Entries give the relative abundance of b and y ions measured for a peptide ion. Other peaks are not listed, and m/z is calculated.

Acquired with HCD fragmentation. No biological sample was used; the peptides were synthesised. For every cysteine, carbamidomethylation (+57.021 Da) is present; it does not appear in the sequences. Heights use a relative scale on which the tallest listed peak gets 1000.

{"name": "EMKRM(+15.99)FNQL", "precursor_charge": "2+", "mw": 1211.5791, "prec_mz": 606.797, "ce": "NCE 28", "ions": [[132.102,60,"y1"],[260.160,311,"y2"],[476.755,432,"y7++"],[477.220,279,"b7++"],[541.250,1000,"b8++"],[542.276,641,"y8++"],[824.408,272,"y6"],[839.390,242,"b6"],[952.503,209,"y7"],[953.433,484,"b7"]]}

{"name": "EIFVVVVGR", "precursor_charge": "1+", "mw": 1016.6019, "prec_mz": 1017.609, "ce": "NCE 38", "ions": [[175.119,367,"y1"],[232.140,102,"y2"],[243.134,624,"b2"],[331.209,109,"y3"],[390.202,1000,"b3"],[430.277,84,"y4"],[489.271,625,"b4"],[529.346,85,"y5"],[588.339,302,"b5"],[628.414,82,"y6"],[687.408,67,"b6"],[888.567,100,"y8"]]}

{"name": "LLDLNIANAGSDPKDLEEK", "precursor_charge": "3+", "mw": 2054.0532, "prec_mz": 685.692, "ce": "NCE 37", "ions": [[147.113,307,"y1"],[227.175,382,"b2"],[276.155,233,"y2"],[342.202,699,"b3"],[405.198,68,"y3"],[429.732,142,"y7++"],[518.282,167,"y4"],[569.329,68,"b5"],[594.791,84,"y11++"],[633.309,167,"y5"],[651.812,43,"y12++"],[687.331,153,"y13++"],[761.404,92,"y6"],[858.457,1000,"y7"],[1060.516,63,"y9"],[1117.537,256,"y10"],[1188.574,134,"y11"],[1302.617,156,"y12"],[1373.654,151,"y13"]]}

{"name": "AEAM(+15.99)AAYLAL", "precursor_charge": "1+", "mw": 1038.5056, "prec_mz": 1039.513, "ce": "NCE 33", "ions": [[132.102,8,"y1"],[201.087,291,"b2"],[203.139,51,"y2"],[272.124,719,"b3"],[316.223,24,"y3"],[419.159,747,"b4"],[490.197,1000,"b5"],[561.234,842,"b6"],[724.297,293,"b7"],[837.381,95,"b8"],[908.418,17,"b9"]]}

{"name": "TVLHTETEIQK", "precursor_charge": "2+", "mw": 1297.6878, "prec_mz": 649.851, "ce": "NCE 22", "ions": [[147.113,117,"y1"],[201.123,237,"b2"],[275.171,87,"y2"],[314.207,83,"b3"],[388.255,76,"y3"],[451.266,208,"b4"],[456.227,6,"b8++"],[493.251,565,"y8++"],[512.769,15,"b9++"],[517.298,24,"y4"],[549.793,1000,"y9++"],[552.314,83,"b5"],[576.798,25,"b10++"],[599.327,57,"y10++"],[618.346,63,"y5"],[681.357,42,"b6"],[747.388,101,"y6"],[782.404,21,"b7"],[848.436,306,"y7"],[911.447,97,"b8"],[985.495,193,"y8"],[1024.531,107,"b9"],[1098.579,105,"y9"],[1152.589,86,"b10"]]}

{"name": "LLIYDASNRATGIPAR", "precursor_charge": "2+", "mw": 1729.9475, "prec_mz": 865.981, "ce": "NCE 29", "ions": [[175.119,256,"y1"],[227.175,171,"b2"],[343.209,221,"y3"],[513.314,52,"y5"],[557.310,1000,"y11++"],[685.399,45,"y7"],[696.355,48,"y13++"],[1046.563,41,"b9"],[1388.753,70,"b13"],[1556.843,77,"b15"]]}

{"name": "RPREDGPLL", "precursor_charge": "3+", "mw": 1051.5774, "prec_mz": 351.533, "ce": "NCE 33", "ions": [[132.102,346,"y1"],[205.635,24,"b3++"],[254.161,27,"b2"],[270.156,49,"b4++"],[327.670,1000,"b5++"],[356.180,849,"b6++"],[404.707,340,"b7++"],[461.249,43,"b8++"],[808.406,23,"b7"]]}

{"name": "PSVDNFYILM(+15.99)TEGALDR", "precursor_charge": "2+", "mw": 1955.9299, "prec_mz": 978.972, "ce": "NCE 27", "ions": [[175.119,169,"y1"],[185.092,183,"b2"],[284.160,105,"b3"],[290.146,102,"y2"],[399.187,393,"b4"],[403.230,103,"y3"],[474.267,30,"y4"],[513.230,216,"b5"],[531.289,245,"y5"],[660.299,338,"b6"],[761.379,331,"y7"],[823.362,203,"b7"],[908.414,466,"y8"],[936.446,217,"b8"],[1021.498,1000,"y9"],[1049.530,89,"b9"],[1134.582,671,"y10"],[1196.566,28,"b10"],[1297.646,930,"y11"],[1426.656,62,"b12"],[1444.714,221,"y12"],[1558.757,215,"y13"],[1673.784,221,"y14"],[1782.825,30,"b16"]]}

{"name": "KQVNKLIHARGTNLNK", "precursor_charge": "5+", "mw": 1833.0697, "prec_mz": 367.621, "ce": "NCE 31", "ions": [[147.113,1000,"y1"],[187.624,79,"y3++"],[257.161,91,"b2"],[261.156,700,"y2"],[337.521,177,"y9+++"],[356.229,399,"b3"],[374.240,156,"y3"],[437.249,409,"y8++"],[470.272,151,"b4"],[487.620,285,"b13+++"],[488.283,229,"y4"],[505.778,283,"y9++"],[562.320,151,"y10++"]]}

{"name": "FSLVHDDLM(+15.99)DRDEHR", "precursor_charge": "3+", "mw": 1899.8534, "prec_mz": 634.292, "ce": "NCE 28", "ions": [[175.119,151,"y1"],[235.108,165,"b2"],[312.178,220,"y2"],[348.192,143,"b3"],[356.678,64,"y5++"],[414.191,6,"y6++"],[441.220,84,"y3"],[447.260,49,"b4"],[544.251,173,"y8++"],[556.247,312,"y4"],[584.319,56,"b5"],[601.765,141,"y9++"],[659.278,367,"y10++"],[673.314,6,"b11++"],[699.346,24,"b6"],[712.349,22,"y5"],[727.807,1000,"y11++"],[730.827,34,"b12++"],[777.342,349,"y12++"],[795.349,78,"b13++"],[814.373,47,"b7"],[827.375,9,"y6"],[833.884,140,"y13++"],[863.878,35,"b14++"],[877.400,73,"y14++"],[927.457,7,"b8"],[1189.519,5,"b10"]]}

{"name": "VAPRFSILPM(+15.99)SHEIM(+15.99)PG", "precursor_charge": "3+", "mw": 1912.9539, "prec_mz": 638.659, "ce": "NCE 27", "ions": [[171.113,32,"b2"],[173.092,1000,"y2"],[286.171,3,"b5++"],[320.127,38,"y3"],[329.687,8,"b6++"],[386.229,13,"b7++"],[424.267,9,"b4"],[442.771,15,"b8++"],[491.298,3,"b9++"],[515.720,26,"y9++"],[564.815,4,"b10++"],[658.367,25,"b6"],[676.861,55,"b12++"],[741.382,319,"b13++"],[771.451,206,"b7"],[797.924,375,"b14++"],[871.442,865,"b15++"],[872.431,24,"y15++"],[884.535,247,"b8"],[1030.433,59,"y9"],[1128.623,12,"b10"],[1215.655,10,"b11"]]}

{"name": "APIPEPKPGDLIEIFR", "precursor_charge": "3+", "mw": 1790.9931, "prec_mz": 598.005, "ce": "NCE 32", "ions": [[169.097,633,"b2"],[175.119,50,"y1"],[282.181,178,"b3"],[435.271,53,"y3"],[530.295,156,"y9++"],[564.314,121,"y4"],[594.343,59,"y10++"],[642.869,669,"y11++"],[677.398,55,"y5"],[707.390,22,"y12++"],[755.917,1000,"y13++"],[790.482,74,"y6"],[812.459,173,"y14++"],[962.531,64,"y8"],[1059.583,750,"y9"],[1187.678,30,"y10"],[1284.731,156,"y11"]]}